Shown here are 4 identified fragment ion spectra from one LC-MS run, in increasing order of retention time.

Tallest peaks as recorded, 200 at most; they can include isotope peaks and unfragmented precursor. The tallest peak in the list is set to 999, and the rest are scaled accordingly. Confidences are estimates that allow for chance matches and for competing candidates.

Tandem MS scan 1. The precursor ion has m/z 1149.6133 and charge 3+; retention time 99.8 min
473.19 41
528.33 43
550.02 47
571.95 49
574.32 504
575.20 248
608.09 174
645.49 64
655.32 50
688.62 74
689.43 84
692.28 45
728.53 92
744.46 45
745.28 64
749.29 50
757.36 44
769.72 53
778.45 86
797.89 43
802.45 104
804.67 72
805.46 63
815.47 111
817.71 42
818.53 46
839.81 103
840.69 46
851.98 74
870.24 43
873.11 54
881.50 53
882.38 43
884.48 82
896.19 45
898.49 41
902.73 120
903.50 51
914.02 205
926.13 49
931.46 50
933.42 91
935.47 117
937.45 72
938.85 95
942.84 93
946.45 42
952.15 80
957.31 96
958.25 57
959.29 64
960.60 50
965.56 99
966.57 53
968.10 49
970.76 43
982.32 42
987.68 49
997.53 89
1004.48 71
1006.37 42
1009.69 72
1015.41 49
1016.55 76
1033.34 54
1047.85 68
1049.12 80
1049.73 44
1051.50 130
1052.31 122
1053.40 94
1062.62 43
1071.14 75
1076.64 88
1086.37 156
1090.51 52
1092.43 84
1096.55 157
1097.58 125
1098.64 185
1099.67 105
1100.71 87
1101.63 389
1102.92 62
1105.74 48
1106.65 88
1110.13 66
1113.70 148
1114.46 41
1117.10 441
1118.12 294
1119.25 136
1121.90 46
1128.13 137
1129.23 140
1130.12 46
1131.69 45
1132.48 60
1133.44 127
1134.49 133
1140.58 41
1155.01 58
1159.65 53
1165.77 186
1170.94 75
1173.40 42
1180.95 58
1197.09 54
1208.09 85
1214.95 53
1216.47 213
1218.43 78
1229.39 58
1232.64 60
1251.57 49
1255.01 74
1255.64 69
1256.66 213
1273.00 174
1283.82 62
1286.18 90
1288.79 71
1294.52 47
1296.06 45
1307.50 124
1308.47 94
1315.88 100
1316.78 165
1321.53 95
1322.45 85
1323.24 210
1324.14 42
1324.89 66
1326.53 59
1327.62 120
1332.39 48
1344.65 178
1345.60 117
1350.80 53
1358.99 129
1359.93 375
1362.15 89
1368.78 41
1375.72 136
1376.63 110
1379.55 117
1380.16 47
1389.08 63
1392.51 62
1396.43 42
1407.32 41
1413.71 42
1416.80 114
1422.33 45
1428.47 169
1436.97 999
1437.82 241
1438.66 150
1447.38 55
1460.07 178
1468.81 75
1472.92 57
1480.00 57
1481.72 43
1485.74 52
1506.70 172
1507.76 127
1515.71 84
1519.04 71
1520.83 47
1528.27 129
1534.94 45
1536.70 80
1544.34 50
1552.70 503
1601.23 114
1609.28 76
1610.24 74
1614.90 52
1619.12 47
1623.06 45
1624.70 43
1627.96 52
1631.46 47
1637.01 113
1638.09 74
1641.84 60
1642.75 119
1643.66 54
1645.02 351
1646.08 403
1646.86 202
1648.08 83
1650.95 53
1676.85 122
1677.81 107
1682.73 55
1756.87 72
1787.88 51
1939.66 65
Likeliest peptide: [TMT6plex]-IGQSLSSLTC[Nethylmaleimide]PAEQGIMSEK[TMT6plex]LDSLQAR selected as M+1
Est. probability: 95%
Matched peaks: 574.32 y5 | 689.43 y6 | 802.45 y7 | 1159.65 y8 | 1288.79 y9 | 1375.72 y10 | 1506.70 y11 | 1676.85 y13 | 1051.50 y17^2 | 1165.77 y18^2 | 1216.47 y19^2 | 1273.00 y20^2 | 1359.93 y22^2 | 1460.07 y24^2 | 1552.70 y26^2 | 528.33 b3 | 728.53 b5 | 815.47 b6 | 1344.65 b10 | 1641.84 b13 | 914.02 b15^2 | 1379.55 b21^2 | 1436.97 b22^2 | 1601.23 b25^2 | 884.48 b7-18 | 997.53 b8-18 | 1098.64 b9-18 | 1327.62 b10-17 | 575.20 y5 13C | 1099.67 b9-18 13C | 1345.60 b10 13C | 1376.63 y10 13C | 1507.76 y11 13C | 1677.81 y13 13C

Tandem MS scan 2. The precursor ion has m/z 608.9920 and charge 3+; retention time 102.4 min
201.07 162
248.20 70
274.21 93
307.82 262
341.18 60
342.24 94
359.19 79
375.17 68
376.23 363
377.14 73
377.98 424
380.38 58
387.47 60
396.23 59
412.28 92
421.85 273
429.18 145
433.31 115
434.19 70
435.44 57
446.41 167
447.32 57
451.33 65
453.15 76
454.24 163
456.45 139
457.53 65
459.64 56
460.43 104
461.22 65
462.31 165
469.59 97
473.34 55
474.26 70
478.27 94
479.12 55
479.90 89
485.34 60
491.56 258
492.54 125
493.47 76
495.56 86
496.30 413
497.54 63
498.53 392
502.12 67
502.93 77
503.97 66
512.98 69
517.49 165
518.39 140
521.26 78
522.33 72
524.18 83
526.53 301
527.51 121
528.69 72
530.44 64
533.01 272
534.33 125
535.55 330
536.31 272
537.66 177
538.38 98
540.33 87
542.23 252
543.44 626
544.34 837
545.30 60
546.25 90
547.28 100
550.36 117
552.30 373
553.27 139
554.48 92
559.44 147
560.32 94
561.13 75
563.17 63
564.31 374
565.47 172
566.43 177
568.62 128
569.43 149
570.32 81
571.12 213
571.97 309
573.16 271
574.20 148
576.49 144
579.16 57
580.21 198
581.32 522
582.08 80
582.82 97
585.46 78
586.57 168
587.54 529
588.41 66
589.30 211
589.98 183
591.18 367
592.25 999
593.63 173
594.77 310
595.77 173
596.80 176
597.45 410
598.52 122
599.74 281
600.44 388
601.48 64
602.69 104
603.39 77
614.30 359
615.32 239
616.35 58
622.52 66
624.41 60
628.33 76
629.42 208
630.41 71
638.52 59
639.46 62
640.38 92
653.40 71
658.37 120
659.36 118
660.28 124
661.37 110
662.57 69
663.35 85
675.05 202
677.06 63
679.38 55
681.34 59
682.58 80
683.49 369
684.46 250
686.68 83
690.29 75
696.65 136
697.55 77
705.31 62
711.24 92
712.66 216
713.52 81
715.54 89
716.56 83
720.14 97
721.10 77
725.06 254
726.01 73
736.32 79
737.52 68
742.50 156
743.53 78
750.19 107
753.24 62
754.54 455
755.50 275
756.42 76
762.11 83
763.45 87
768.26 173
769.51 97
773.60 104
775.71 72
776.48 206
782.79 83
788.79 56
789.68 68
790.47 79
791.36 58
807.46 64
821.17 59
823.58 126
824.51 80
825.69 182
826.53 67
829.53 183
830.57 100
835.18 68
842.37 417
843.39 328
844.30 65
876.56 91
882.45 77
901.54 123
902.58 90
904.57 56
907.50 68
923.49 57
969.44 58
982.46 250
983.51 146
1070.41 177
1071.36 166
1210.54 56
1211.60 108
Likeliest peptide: [TMT6plex]-ILLNAC[Nethylmaleimide]C[Nethylmaleimide]PGWVR selected as M+1
Est. probability: 99%
Matched peaks: 274.21 y2 | 460.43 y3 | 517.49 y4 | 614.30 y5 | 842.37 y6 | 421.85 y6^2 | 1070.41 y7 | 535.55 y7^2 | 456.45 b2 | 569.43 b3 | 683.49 b4 | 754.54 b5 | 982.46 b6 | 1210.54 b7 | 825.69 b11^2 | 755.50 b5 13C | 983.51 b6 13C

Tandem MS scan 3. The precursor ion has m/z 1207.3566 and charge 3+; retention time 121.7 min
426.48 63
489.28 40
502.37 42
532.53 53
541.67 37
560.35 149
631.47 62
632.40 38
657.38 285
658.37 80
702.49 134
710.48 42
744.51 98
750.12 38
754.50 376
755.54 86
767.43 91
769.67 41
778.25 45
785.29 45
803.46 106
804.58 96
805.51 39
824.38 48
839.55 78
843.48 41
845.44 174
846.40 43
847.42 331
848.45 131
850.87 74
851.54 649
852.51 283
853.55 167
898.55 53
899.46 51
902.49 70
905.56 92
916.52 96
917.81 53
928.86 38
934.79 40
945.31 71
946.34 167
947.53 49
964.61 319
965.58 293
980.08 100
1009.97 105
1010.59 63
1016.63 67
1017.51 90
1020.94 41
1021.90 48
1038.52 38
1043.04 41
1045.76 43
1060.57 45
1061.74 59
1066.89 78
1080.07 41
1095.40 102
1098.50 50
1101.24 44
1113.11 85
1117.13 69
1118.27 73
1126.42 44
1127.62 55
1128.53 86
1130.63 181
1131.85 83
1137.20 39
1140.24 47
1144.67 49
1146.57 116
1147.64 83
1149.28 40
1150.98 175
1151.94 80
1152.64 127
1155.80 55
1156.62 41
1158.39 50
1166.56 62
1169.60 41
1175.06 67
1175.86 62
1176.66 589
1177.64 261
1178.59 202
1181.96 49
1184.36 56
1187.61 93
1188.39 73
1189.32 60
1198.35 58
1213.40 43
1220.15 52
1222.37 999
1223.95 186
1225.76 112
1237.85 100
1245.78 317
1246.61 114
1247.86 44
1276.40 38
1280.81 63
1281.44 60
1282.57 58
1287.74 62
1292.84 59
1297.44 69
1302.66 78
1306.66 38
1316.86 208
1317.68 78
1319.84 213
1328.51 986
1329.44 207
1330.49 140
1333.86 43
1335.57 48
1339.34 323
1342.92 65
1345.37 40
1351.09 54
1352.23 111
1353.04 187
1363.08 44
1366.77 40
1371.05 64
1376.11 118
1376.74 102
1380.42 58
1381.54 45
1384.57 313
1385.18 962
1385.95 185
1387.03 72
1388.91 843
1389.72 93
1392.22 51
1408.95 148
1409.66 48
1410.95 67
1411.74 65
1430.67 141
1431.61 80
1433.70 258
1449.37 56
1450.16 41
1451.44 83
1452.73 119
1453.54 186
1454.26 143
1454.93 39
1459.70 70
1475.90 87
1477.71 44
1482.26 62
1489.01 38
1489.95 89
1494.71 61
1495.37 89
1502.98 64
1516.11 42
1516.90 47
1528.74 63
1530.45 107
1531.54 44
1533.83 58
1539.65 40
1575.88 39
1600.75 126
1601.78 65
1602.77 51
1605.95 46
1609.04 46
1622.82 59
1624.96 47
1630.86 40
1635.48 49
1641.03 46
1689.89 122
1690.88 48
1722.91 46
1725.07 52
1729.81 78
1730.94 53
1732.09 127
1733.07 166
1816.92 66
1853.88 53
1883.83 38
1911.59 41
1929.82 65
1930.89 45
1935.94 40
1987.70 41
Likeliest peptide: [TMT6plex]-MQAAATLTEVANGIESLGVK[TMT6plex]PDLPPPPSK[TMT6plex] selected as M+1
Est. probability: 85%
Close rivals: [TMT6plex]-MQAAATLTEVAN[Deamidated]GIESLGVK[TMT6plex]PDLPPPPSK[TMT6plex] (prob. 10%)
Either deamidation, or the instrument picked a heavier isotope.
Matched peaks (top candidate): 657.38 y4 | 754.50 y5 | 851.54 y6 | 964.61 y7 | 1176.66 y9 | 1009.97 y15^2 | 1095.40 y17^2 | 1152.64 y18^2 | 1187.61 y19^2 | 1352.23 y22^2 | 1408.95 y23^2 | 489.28 b2 | 702.49 b5 | 803.46 b6 | 916.52 b7 | 1017.51 b8 | 1146.57 b9 | 1245.78 b10 | 1316.86 b11 | 1430.67 b12 | 1600.75 b14 | 1816.92 b16 | 1222.37 b20^2 | 1328.51 b22^2 | 1385.18 b23^2 | 1433.70 b24^2 | 898.55 b7-18 | 1128.53 b9-18 | 560.35 y3 or b3 | 1530.45 y26^2 or b26^2 | 658.37 y4 13C | 755.54 y5 13C | 852.51 y6 13C | 1147.64 b9 13C | 1177.64 y9 13C | 1246.61 b10 13C | 1317.68 b11 13C | 1431.61 b12 13C | 1601.78 b14 13C

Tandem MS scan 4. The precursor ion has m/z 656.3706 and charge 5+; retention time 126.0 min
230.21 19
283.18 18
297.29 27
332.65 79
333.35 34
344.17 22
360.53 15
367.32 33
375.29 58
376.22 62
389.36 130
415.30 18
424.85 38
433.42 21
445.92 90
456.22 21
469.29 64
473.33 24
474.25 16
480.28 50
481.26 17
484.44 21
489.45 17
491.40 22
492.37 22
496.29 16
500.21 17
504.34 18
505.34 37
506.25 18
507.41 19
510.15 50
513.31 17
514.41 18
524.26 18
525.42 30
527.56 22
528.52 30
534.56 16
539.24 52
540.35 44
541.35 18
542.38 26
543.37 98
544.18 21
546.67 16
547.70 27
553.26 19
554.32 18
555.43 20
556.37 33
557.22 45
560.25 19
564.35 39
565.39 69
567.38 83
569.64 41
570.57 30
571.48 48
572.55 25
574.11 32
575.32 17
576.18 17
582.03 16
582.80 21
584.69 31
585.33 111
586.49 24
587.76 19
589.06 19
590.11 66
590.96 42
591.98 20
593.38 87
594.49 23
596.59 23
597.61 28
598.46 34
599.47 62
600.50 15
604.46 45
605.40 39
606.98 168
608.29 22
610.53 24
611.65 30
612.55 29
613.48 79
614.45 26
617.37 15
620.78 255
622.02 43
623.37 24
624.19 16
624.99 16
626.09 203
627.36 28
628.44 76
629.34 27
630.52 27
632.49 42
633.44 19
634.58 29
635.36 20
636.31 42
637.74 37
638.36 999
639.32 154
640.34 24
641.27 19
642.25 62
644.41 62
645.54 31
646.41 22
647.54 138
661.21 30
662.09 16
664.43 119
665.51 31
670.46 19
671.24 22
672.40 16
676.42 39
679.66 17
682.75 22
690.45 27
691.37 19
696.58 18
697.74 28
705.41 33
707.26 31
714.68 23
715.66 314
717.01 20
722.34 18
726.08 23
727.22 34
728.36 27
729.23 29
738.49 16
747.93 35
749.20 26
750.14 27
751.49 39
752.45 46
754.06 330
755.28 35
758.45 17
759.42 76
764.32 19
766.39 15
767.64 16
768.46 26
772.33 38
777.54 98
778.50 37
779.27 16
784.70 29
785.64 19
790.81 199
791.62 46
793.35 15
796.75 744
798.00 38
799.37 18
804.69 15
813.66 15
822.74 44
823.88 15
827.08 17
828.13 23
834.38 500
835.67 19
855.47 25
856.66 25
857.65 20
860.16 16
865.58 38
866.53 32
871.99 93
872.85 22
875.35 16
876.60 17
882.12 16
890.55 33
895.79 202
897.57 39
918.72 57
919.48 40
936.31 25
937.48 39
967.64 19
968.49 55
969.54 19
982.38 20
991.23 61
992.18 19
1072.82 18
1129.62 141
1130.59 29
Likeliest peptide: [TMT6plex]-HILAILQDYPSLRPPIDHLC[Nethylmaleimide]ELLPR selected as M+1
Est. probability: 95%
Matched peaks: 627.36 y5 | 855.47 y6 | 968.49 y7 | 715.66 y17^3 | 754.06 y18^3 | 796.75 y19^3 | 834.38 y20^3 | 871.99 y21^3 | 895.79 y22^3 | 593.38 b3 | 664.43 b4 | 777.54 b5 | 389.36 b5^2 | 445.92 b6^2 | 567.38 b8^2 | 594.49 b3 13C | 665.51 b4 13C | 778.50 b5 13C | 969.54 y7 13C

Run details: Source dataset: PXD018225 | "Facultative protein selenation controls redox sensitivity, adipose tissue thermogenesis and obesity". Source organism: Mus musculus. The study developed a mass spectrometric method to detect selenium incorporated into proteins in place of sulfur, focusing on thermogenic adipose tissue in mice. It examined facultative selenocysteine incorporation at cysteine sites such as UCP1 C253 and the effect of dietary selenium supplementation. Digested with trypsin. Spectra from LTQ Orbitrap Velos, fragmentation method CID. The fragment scans are low resolution (about ±0.5 m/z).